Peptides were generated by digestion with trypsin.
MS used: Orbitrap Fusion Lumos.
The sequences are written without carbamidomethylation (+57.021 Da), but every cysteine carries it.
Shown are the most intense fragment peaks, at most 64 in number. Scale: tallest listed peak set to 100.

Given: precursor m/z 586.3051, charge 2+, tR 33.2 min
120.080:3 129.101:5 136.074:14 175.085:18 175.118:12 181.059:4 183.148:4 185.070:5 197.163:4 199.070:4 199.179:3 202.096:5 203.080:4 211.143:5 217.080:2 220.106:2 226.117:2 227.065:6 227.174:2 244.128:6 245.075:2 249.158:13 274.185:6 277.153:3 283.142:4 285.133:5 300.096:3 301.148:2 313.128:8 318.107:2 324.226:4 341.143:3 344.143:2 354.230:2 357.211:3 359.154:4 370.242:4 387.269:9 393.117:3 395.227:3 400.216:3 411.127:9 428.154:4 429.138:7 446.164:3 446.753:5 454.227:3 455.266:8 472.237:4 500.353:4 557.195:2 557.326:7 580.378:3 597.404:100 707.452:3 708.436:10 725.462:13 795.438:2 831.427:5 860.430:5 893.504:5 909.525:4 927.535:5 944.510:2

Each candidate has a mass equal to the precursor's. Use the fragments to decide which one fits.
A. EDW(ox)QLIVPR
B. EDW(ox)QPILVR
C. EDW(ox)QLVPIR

B fits best.

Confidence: 90%
Matched peaks:
597.404	y5
725.462	y6
175.118	y1
708.436	y6-NH3
387.269	y3
429.138	b3-H2O
274.185	y2
227.065	b2-H2O
211.143	internal PI
927.535	y7
183.148	internal PI-CO
500.353	y4
324.226	internal PIL
370.242	y3-NH3
199.179	internal IL-CO
580.378	y5-NH3
446.164	internal DW(ox)Q
217.080	a2
557.195	b4-H2O
318.107	internal DW(ox)
245.075	b2
226.117	internal QP
227.174	internal IL